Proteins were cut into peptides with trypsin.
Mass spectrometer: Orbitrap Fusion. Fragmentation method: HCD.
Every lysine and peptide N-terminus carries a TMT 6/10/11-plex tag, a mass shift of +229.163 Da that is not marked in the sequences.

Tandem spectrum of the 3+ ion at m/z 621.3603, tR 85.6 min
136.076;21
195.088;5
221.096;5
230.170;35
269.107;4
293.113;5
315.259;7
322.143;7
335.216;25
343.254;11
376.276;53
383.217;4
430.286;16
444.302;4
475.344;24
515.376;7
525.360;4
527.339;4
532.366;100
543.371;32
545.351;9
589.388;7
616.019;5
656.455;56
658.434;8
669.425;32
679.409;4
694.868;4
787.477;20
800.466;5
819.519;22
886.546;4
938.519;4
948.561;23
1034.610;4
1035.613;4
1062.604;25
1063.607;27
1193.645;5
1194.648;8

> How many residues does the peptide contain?
12 residues long.

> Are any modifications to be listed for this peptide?
No modifications to list.

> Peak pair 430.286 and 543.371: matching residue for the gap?
The spacing comes out at 113.085. That corresponds to leucine or isoleucine (L/I), residue mass 113.084.

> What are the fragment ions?
376.28 -> y1; 475.34 -> y2; 532.37 -> y3; 669.43 -> y4; 335.22 -> y4²⁺; 800.47 -> y5; 343.25 -> b1; 430.29 -> b2; 543.37 -> b3; 656.46 -> b4; 819.52 -> b5; 948.56 -> b6; 1062.60 -> b7; 1193.65 -> b8; 525.36 -> b3-H2O; 315.26 -> a1; 515.38 -> a3; 1034.61 -> a7; 195.09 -> int HG; 269.11 -> int MH; 293.11 -> int YE; 136.08 -> Y immonium; 230.17 -> tag ion; 1035.61 -> a7 isotope; 1063.61 -> b7 isotope

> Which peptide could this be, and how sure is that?
* ISILYENMHGVK [very high]

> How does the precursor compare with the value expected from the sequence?
Using the theoretical m/z of 621.3585, one obtains an error of +2.9 ppm.

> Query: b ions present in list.
b1, b2, b3, b4, b5, b6, b7 and b8.